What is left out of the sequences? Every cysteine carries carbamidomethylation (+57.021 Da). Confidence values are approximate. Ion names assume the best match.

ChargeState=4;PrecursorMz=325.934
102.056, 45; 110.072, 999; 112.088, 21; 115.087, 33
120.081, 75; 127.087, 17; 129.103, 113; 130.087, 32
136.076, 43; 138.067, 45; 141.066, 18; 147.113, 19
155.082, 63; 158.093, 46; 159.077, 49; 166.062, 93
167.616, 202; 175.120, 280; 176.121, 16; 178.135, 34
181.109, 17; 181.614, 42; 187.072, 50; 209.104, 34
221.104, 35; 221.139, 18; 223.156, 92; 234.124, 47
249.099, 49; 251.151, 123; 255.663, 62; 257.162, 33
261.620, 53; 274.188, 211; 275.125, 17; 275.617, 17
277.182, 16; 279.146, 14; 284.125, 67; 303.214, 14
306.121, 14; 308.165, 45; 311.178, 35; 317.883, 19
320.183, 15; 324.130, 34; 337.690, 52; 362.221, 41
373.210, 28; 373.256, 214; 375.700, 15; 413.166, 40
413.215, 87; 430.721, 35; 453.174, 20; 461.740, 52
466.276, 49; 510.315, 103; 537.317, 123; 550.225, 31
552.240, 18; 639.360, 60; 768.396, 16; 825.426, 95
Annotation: 175.120 (y1), 274.188 (y2), 373.256 (y3), 510.315 (y4), 255.663 (y4++), 639.360 (y5), 320.183 (y5++), 768.396 (y6), 825.426 (y7), 413.215 (y7++), 461.740 (y8++), 308.165 (y8+++), 127.087 (b3+++), 158.093 (y1-NH3), 257.162 (y2-NH3), 311.178 (y5-H2O++), 375.700 (y6-H2O++), 362.221 (b3-NH3), 181.614 (b3-NH3++), 155.082 (internal PG), 159.077 (internal GE-CO), 187.072 (internal GE), 223.156 (internal LH-CO), 251.151 (internal LH), 284.125 (internal PGE), 413.166 (internal PGEE), 453.174 (internal GEEH), 550.225 (internal PGEEH), 102.056 (imm. E), 110.072 (imm. H), 112.088 (imm. R-NH3), 176.121 (y1 13C)
Best hit: KLHPGEEHVVR (confident)
Molecular formula: C57H93N19O16; Theoretical neutral mass: 1299.7048 Da; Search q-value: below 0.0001; Source protein: Phophatase 2C family protein (NCU01767, F5HHC3); Taxon: Neurospora crassa; Residues the ladder does not order: K1-H3

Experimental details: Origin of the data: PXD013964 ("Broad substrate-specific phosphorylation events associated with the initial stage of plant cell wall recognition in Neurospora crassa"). The sample derives from Neurospora crassa. Recorded for this sample: strain: FGSC 2489; genotype: wild type; medium: Vogel's salts, pre-grown on 2% sucrose; treatment: D-xylose; dose: 2 mM; time: 2 minute. The enzyme used for digestion was trypsin. The peptides were measured on Q Exactive.